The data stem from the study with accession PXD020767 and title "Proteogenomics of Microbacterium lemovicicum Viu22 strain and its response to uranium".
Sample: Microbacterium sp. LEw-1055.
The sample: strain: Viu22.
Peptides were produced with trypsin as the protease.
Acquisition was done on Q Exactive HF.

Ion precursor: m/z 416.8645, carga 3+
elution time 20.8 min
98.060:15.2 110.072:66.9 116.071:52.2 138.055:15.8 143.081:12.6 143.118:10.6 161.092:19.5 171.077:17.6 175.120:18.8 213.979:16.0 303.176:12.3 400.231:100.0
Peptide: STAM(ox)GFTHPAGR - 0.90
PTMs: oxidation on M4
Formula: C52H81N17O17S
Mass error: -0.0 ppm
Intensity explained: 66%
Cleavages seen: 3 of 11
Observed mass: 1247.572 Da
Residues whose order the peaks leave open: S1-H8, A10-G11
Annotation:
110.072 → imm. H
161.092 → a2
171.077 → b2-H2O
175.120 → y1
303.176 → y3
400.231 → y4